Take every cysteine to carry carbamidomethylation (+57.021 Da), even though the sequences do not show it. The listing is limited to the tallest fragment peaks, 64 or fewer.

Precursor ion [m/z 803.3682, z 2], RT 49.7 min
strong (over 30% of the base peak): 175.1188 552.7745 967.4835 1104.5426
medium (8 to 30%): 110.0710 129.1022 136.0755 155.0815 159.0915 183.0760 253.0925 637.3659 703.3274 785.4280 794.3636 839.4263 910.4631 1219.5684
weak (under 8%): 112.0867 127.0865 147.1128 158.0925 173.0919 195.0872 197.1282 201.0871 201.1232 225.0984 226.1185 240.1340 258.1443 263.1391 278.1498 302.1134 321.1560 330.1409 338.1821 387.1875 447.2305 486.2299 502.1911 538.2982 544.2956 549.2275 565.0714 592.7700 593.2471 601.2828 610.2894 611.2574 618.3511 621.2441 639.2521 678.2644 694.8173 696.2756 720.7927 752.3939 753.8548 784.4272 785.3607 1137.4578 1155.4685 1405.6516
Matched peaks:
m/z 110.07: imm H
m/z 112.09: imm R-NH3
m/z 136.08: imm Y
m/z 158.09: y1-NH3+
m/z 159.09: imm W
m/z 173.09: a2+
m/z 175.12: y1+
m/z 183.08: b2-H2O+
m/z 195.09: internal HG
m/z 201.09: b2+
m/z 201.12: internal SL
m/z 225.10: internal DH-CO
m/z 253.09: internal DH
m/z 302.11: internal WD
m/z 321.16: y2-NH3+
m/z 338.18: y2+
m/z 502.19: b4+
m/z 538.30: y4+
m/z 552.77: y10++
m/z 601.28: y11-H2O++
m/z 610.29: y11++
m/z 611.26: a5+
m/z 621.24: b5-H2O+
m/z 637.37: y5+
m/z 639.25: b5+
m/z 678.26: b6-H2O+
m/z 694.82: y12-NH3++
m/z 696.28: b6+
m/z 703.33: y12++
m/z 752.39: y6+
m/z 753.85: y13++
m/z 794.36: precursor-H2O++
m/z 839.43: y7+
m/z 910.46: y8+
m/z 967.48: y9+
m/z 1104.54: y10+
m/z 1137.46: b11-H2O+
m/z 1155.47: b11+
m/z 1219.57: y11+
m/z 1405.65: y12+
Potential peptides:
* [+42.0106]-GTWDHGASDVSLYR [very strong, 99%]
Formula: C70H100N20O24 | Calculated mass: 1604.7219 Da | Precursor error: -0.1 ppm | Backbone bonds with an ion: 13 of 13 | From protein: Collagen alpha-1(XII) chain (COL12A1, Q99715) | Taxon: Homo sapiens | Observed mass: 1604.722 Da | Residues whose order the peaks leave open: none

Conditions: The analysed material came from Homo sapiens. Recorded for this sample: clinical group: histologically normal; time: adult; material: testis; extract: SDS-PAGE gel protein fractionation; method: gel fractionation, LTQ Orbitrap Elite; fraction: 05. The proteins were cleaved with trypsin. Frag. method: HCD.